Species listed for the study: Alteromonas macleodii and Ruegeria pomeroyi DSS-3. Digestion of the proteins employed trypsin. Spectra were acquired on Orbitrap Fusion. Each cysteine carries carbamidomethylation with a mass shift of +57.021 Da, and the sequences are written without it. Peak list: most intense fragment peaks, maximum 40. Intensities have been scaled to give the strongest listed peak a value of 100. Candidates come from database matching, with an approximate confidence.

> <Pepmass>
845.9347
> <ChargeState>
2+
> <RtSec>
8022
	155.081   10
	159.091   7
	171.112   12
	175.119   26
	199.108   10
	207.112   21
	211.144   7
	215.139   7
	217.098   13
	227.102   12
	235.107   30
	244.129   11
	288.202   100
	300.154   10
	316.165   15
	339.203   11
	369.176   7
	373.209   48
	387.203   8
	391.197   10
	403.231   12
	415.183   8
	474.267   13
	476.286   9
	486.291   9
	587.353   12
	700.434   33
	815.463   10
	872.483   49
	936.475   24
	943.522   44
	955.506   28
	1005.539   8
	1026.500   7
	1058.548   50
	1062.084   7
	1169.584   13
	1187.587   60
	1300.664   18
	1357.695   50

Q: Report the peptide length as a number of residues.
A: A total of 16 residues.

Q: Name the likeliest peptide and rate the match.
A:
1. FSVGLEDAGDLLADLR	high, 99%

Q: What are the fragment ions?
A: 171.112 = internal GL, 175.119 = y1, 207.112 = a2, 217.098 = b2-H2O, 235.107 = b2, 244.129 = internal SVG, 288.202 = y2, 300.154 = internal GLE, 316.165 = b3-H2O, 391.197 = b4, 403.231 = y3, 415.183 = internal GLED, 474.267 = y4, 587.353 = y5, 700.434 = y6, 815.463 = y7, 872.483 = y8, 943.522 = y9, 1058.548 = y10, 1169.584 = y11-H2O, 1187.587 = y11, 1300.664 = y12, 1357.695 = y13

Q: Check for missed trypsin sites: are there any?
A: No, none.

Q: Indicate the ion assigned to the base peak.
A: The ion y2 accounts for m/z 288.202: the last 2 residues (LR), charge 1+.